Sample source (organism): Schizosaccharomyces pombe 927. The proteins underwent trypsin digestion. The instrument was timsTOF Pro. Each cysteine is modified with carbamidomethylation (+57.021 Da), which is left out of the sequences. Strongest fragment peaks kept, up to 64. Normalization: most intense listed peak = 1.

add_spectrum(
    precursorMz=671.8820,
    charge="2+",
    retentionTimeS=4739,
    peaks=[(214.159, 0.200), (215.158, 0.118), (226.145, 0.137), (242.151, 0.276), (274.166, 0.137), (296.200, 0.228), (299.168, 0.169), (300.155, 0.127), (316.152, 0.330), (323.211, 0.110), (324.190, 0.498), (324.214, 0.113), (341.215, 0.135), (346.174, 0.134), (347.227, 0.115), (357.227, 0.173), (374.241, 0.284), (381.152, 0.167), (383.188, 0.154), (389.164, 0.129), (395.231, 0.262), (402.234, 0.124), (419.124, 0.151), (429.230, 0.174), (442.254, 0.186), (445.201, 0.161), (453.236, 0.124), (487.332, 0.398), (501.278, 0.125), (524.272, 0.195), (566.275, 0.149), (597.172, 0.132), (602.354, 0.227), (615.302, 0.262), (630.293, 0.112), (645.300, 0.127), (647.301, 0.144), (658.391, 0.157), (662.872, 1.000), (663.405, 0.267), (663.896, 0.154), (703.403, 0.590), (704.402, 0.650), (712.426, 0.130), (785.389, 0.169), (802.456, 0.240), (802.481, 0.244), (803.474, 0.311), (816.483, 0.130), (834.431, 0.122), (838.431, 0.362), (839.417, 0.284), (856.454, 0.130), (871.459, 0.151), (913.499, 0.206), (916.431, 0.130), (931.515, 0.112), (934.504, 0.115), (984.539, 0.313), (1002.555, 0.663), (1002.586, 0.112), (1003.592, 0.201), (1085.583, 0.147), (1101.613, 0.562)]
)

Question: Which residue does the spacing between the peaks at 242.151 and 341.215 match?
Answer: gap=99.064; residue=valine (V); residue mass=99.068

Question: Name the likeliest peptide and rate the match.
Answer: QLVAEVTDLINK
Probability correct: 99%

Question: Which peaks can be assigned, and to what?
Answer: a_2 (214.16), b_2 (242.15), int. VAE (300.16), int. VTD (316.15), b_3-18 (323.21), b_3-17 (324.19), b_3 (341.22), y_3 (374.24), b_4-17 (395.23), y_4 (487.33), b_5-17 (524.27), y_5 (602.35), p-18(2+) (662.87), y_6 (703.40), y_7 (802.46), b_8-18 (838.43), b_8-17 (839.42), b_8 (856.45), y_8-18 (913.50), y_8 (931.52), y_9-18 (984.54), y_9 (1002.56), y_10 (1101.61)

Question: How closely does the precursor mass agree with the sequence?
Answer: The deviation from the calculated m/z of 671.8825 is -0.7 ppm.